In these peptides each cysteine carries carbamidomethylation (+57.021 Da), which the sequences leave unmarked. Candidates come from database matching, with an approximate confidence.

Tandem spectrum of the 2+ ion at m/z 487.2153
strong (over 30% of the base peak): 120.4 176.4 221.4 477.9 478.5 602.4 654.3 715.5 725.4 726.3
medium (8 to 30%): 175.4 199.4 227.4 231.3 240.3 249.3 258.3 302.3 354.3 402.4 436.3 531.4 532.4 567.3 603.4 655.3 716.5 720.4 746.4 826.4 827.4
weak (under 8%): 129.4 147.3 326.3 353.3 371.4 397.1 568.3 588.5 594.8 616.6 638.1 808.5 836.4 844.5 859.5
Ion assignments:
436.3 → y(3)+
567.3 → y(4)+
654.3 → y(5)+
725.4 → y(6)+
826.4 → y(7)+
249.3 → b(2)+
258.3 → y(2)-H2O+
354.3 → y(6)-H2O++
808.5 → y(7)-H2O+
302.3 → b(3)-H2O+
221.4 → a(2)+
477.9 → precursor-H2O++
568.3 → y(4)+ iso1
655.3 → y(5)+ iso1
726.3 → y(6)+ iso1
827.4 → y(7)+ iso1
Call: FTASMCTR (99%)
Molecular formula: C39H64N12O13S2; Calculated monoisotopic mass: 972.4157 Da; Precursor error: +0.3 ppm; Share of listed intensity explained: 46%; Bonds covered: 5 of 7; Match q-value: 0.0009; Neutral mass: 972.416 Da

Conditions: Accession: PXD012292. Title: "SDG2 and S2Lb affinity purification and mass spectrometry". Material from Arabidopsis thaliana was analysed. Anti-GFP or anti-MYC trap immunoprecipitation from 10-day-old seedlings in modified RIPA buffer; single SDS-PAGE gel slice, in-gel trypsin/LysC digestion; nanoLC C18 100-min gradient on Orbitrap Fusion, HCD MS/MS in ion trap. Sample details: material: seedlings; time: 10 days old. The peptides come from proteins digested with trypsin. Source instrument: Orbitrap Fusion. The fragment scans are low resolution (about ±0.5 m/z).